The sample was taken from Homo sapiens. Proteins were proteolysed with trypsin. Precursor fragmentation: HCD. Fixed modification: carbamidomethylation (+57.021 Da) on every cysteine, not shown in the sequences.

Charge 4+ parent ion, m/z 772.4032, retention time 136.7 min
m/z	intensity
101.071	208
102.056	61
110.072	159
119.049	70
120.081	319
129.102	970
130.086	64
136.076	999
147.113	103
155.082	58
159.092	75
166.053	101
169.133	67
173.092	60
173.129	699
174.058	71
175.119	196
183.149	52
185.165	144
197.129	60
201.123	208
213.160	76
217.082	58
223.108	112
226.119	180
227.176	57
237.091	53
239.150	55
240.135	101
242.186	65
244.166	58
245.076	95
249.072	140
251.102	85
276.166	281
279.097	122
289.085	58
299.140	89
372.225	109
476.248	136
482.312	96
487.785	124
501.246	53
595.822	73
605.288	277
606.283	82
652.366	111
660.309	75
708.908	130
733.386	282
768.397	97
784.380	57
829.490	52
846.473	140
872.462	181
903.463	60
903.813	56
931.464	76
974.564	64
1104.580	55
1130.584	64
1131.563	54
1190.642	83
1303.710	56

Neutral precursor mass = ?
Multiplying (m/z − 1.00728) by 4 gives a neutral mass of 3085.584 Da.

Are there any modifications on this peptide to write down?
Negative.

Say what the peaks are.
y1: 175.119
y2: 276.166
y4: 476.248
y5: 605.288
y6: 733.386
y7: 846.473
y8: 974.564
y8++: 487.785
y10: 1190.642
y10++: 595.822
y11: 1303.710
y11++: 652.366
y12++: 708.908
y14++: 829.490
y18++: 1104.580
b2: 251.102
a2: 223.108
imm Q: 101.071
imm E: 102.056
imm Y: 136.076

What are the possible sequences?
YSQKEDKYEEEIKILTDKLKEAETR
Certainty: 99%
Runners-up: -

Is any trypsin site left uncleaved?
No cut occurred after K4, K7, K13, K18 and K20, so the count is 5.